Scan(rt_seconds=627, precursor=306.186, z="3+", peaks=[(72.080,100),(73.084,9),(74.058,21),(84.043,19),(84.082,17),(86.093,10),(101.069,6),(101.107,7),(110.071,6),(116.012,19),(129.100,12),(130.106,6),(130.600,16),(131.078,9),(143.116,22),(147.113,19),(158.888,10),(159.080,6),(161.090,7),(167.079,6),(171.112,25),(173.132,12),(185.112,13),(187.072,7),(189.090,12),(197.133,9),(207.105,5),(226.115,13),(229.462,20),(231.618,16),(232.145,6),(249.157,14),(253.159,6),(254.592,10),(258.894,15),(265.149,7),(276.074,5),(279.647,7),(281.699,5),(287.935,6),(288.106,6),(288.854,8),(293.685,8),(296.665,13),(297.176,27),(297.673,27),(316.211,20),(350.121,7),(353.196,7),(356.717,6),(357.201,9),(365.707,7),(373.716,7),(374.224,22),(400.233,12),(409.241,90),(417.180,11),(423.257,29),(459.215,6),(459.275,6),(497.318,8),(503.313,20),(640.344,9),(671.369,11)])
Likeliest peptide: VADKGSVLK (99%)
PTMs: none; Molecular formula: C40H73N11O13; Calculated monoisotopic mass: 915.5389 Da; Share of listed intensity explained: 40%; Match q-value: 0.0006; From protein: Inosine-5'-monophosphate dehydrogenase (L484_019247, W9RD41); Position in protein: 433-441; Residues whose order the peaks leave open: G5-S6
Assignments:
147.11	y_1
130.60	y_2^2
503.31	y_5
316.21	y_6^2
409.24	y_8^2
171.11	b_2
279.65	b_6^2
400.23	y_8-H2O^2
143.12	a_2
72.08	Imm-V
84.08	Imm-K-NH3
101.11	Imm-K
73.08	Imm-V iso1

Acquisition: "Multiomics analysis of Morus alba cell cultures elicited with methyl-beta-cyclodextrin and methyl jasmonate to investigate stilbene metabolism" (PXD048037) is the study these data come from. This sample is of Morus alba origin. Recorded for this sample: material: suspension culture cells; extract: total protein, phenol extraction, tryptic digest; time: 24 h. The digesting enzyme was trypsin. How were the spectra acquired? On 6550 iFunnel Q-TOF LC/MS, using CID.